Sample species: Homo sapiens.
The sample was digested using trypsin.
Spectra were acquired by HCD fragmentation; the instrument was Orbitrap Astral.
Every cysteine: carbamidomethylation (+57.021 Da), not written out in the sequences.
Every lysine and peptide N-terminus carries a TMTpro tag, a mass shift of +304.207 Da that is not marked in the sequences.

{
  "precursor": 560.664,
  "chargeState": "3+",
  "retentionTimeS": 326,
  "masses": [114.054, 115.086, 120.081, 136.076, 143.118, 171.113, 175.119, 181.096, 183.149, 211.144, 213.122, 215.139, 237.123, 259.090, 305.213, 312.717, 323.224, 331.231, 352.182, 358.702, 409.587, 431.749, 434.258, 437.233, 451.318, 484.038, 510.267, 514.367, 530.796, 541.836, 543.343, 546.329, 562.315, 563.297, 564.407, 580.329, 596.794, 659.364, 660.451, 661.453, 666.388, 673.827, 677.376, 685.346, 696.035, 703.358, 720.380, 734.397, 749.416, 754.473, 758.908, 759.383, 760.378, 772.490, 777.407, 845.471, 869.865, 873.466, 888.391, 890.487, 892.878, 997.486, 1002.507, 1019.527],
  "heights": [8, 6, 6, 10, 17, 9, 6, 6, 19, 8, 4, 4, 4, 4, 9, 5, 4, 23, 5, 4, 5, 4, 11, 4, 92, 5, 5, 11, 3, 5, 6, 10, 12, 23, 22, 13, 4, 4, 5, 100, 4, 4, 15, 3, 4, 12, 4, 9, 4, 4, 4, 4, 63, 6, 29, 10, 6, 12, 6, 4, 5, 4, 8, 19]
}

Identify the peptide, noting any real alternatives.
  EER(cit)GLEPLK [0.90]

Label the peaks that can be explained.
451.318 y1; 564.407 y2; 661.453 y3; 331.231 y3++; 434.258 b1; 563.297 b2; 720.380 b3; 777.407 b4; 890.487 b5; 1019.527 b6; 510.267 b6++; 772.490 y4-H2O; 703.358 b3-NH3; 352.182 b3-NH3++; 760.378 b4-NH3; 873.466 b5-NH3; 437.233 b5-NH3++; 1002.507 b6-NH3; 143.118 int GL-CO; 171.113 int GL; 183.149 int PL-CO; 211.144 int PL; 305.213 whole tag